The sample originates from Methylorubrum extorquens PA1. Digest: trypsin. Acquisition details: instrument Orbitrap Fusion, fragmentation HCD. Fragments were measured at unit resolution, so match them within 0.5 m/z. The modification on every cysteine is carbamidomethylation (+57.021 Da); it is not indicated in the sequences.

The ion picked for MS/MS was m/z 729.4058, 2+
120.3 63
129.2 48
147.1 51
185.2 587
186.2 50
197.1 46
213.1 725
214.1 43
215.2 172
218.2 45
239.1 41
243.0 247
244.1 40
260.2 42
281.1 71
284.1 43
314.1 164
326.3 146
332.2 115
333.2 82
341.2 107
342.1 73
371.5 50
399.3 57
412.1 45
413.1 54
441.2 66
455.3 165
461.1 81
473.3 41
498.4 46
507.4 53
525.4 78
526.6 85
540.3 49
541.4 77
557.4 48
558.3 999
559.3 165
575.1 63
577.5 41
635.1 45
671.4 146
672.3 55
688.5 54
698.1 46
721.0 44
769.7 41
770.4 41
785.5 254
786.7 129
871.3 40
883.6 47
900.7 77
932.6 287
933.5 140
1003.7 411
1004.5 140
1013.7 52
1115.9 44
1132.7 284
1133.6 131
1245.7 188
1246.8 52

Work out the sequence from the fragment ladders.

Precursor m/z 729.4058, charge 2+, neutral mass 1456.797 Da.

Reading the y ions from the C-terminus, with water plus a proton (19.018) as the start:
y1 147.1: +128.1 = K/Q
y2 218.2: +71.1 = A
y3 332.2: +114.0 = N
y4 461.1: +128.9 = E
y5 558.3: +97.2 = P
y6 671.4: +113.1 = L/I
y7 785.5: +114.1 = N
y8 932.6: +147.1 = F
y9 1003.7: +71.1 = A
y10 1132.7: +129.0 = E
y11 1245.7: +113.0 = L/I
Subtracting the last y ion from MH+: 212.1 = possibly D + P, or L/I + V

From a start of one proton (1.007), the b ions read from the N-terminal end:
b2 213.1: +212.1 = possibly D + P, or L/I + V
b3 326.3: +113.2 = L/I
b4 455.3: +129.0 = E
b5 526.6: +71.3 = A
b(n) 900.7: +374.1 = a gap that this step does not resolve

So far the sequence reads <212.1>LEAFNLPENA(K/Q), with masses in place of the unread parts. L is written for L/I.

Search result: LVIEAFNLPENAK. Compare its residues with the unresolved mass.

212.1 = LV (calculated 212.152)
Peptide mass: 1456.793 Da (calculated).

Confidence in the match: 99%
Fragment matches:
m/z 558.3: y5
m/z 213.1: b2
m/z 185.2: a2
m/z 1003.7: y9
m/z 932.6: y8
m/z 1132.7: y10
m/z 785.5: y7
m/z 1245.7: y11
m/z 559.3: y5 isotope
m/z 455.3: b4
m/z 314.1: y3-H2O
m/z 326.3: b3
m/z 671.4: y6
m/z 933.5: y8 isotope
m/z 1004.5: y9 isotope
m/z 1133.6: y10 isotope
m/z 786.7: y7 isotope
m/z 332.2: y3
m/z 526.6: b5
m/z 461.1: y4
m/z 900.7: b8
m/z 541.4: y5-NH3
m/z 120.3: immonium F
m/z 672.3: y6 isotope
m/z 1246.8: y11 isotope
m/z 147.1: y1
m/z 540.3: y5-H2O
m/z 129.2: y1-H2O
m/z 883.6: b8-NH3
m/z 498.4: a5
m/z 218.2: y2
m/z 770.4: b7-NH3